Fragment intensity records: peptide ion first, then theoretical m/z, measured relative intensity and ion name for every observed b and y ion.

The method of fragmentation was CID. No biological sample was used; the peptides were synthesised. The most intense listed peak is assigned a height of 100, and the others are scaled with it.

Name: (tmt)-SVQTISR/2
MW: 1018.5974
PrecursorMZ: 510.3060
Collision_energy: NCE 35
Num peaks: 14
175.1190 41 y1
262.1510 9 y2
302.6743 3 y5²⁺
317.2022 23 b1
352.2085 1 y6²⁺
375.2350 12 y3
416.2707 31 b2
476.2827 22 y4
544.3292 53 b3
604.3413 32 y5
645.3769 100 b4
703.4097 31 y6
758.4610 92 b5
845.4930 80 b6

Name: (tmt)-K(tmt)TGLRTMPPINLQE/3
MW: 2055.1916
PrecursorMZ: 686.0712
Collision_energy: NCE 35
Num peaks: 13
276.1190 3 y2
389.2031 2 y3
558.3687 3 b6²⁺
587.4281 2 b1
599.8161 42 y10²⁺
623.8889 22 b7²⁺
672.4153 5 b8²⁺
777.4837 47 b10²⁺
810.4356 8 y7
834.5052 100 b11²⁺
891.0472 97 b12²⁺
941.4761 2 y8
955.0765 11 b13²⁺

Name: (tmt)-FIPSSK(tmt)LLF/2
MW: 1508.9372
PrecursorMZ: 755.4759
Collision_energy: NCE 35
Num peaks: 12
377.2386 46 b1
462.2918 14 y6²⁺
490.3227 45 b2
559.8524 15 b6²⁺
567.3602 2 y8²⁺
616.3943 31 b7²⁺
672.9364 46 b8²⁺
674.4075 4 b4
836.5443 3 y5
923.5764 3 y6
1020.6291 100 y7
1133.7131 17 y8

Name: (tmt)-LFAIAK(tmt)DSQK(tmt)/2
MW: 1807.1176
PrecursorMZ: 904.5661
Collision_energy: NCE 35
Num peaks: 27
343.2543 15 b1
376.2757 28 y1
490.3227 23 b2
504.3343 6 y2
532.3292 4 y5²⁺
551.8730 1 b6²⁺
561.3598 42 b3
567.8478 8 y6²⁺
591.3663 100 y3
609.3865 14 b7²⁺
624.3898 9 y7²⁺
652.9026 3 b8²⁺
659.9084 8 y8²⁺
674.4438 26 b4
706.3933 20 y4
716.9318 8 b9²⁺
733.4426 38 y9²⁺
745.4810 22 b5
1063.6511 20 y5
1102.7389 14 b6
1134.6884 46 y6
1217.7659 91 b7
1247.7723 29 y7
1304.7979 8 b8
1318.8094 15 y8
1432.8564 15 b9
1465.8779 20 y9

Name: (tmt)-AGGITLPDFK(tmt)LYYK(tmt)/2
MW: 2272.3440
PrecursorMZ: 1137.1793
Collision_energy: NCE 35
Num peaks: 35
358.2288 4 b2
376.2757 7 y1
415.2502 15 b3
528.3343 22 b4
539.3391 10 y2
629.3820 40 b5
702.4024 13 y3
717.9235 3 y7²⁺
729.9397 8 b10²⁺
742.4661 45 b6
766.4499 17 y8²⁺
786.4817 7 b11²⁺
815.4865 14 y4
822.9919 4 y9²⁺
868.0134 13 b12²⁺
873.5157 8 y10²⁺
930.0578 2 y11²⁺
949.5450 14 b13²⁺
954.5458 57 b8
958.5685 5 y12²⁺
987.0792 16 y13²⁺
1101.6141 5 b9
1172.7444 10 y5
1319.8127 67 y6
1434.8397 6 y7
1458.8721 12 b10
1531.8925 100 y8
1571.9562 8 b11
1644.9766 11 y9
1735.0194 9 b12
1746.0242 17 y10
1859.1083 1 y11
1898.0828 6 b13
1916.1298 4 y12
1973.1512 5 y13

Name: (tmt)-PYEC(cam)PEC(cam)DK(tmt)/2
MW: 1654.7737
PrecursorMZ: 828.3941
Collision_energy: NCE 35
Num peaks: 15
376.2757 84 y1
490.2863 20 b2
491.3027 9 y2
619.3289 68 b3
651.3333 30 y3
779.3596 54 b4
780.3759 21 y4
876.4123 5 b5
877.4287 77 y5
1005.4549 26 b6
1037.4594 68 y6
1165.4856 9 b7
1166.5020 22 y7
1280.5125 100 b8
1329.5653 9 y8